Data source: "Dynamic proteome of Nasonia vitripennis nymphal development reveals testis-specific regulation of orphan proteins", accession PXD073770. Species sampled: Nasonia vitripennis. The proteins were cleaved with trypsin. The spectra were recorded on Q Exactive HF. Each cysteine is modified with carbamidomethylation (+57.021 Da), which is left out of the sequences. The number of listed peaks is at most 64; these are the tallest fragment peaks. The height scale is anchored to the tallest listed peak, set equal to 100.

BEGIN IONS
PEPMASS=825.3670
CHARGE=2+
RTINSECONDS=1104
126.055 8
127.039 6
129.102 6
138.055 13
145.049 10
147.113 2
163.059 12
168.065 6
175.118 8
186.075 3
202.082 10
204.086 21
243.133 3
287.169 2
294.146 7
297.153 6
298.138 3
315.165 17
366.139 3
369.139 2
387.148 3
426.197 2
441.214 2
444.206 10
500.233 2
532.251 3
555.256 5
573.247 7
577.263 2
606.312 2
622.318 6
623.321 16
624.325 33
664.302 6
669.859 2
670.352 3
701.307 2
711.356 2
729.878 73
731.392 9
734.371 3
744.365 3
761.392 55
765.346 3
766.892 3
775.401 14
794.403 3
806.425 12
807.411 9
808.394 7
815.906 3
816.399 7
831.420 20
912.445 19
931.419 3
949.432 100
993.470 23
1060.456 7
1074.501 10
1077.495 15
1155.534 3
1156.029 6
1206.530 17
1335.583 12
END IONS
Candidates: {"NSLEEQPSTSGSGSNR": "90%"}
PTMs: none
Elemental formula: C63H104N22O30
Monoisotopic mass: 1648.7289 Da
Mass error: -5.7 ppm
Share of listed intensity explained: 35%
Bond coverage: 9 of 15
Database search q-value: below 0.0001
Fragment assignments: y1+ at 175.118, b2+ at 202.082, a3+ at 287.169, b3-H2O+ at 297.153, b3-NH3+ at 298.138, b3+ at 315.165, int. EEQ-H2O at 369.139, int. EEQ at 387.148, b4-H2O+ at 426.197, b4+ at 444.206, int. LEEQ at 500.233, b5+ at 573.247, y6+ at 577.263, y7+ at 664.302, b6+ at 701.307, y8+ at 765.346, y10-H2O+ at 931.419, y10+ at 949.432, y11-NH3+ at 1060.456, y11+ at 1077.495, y12+ at 1206.530, y13+ at 1335.583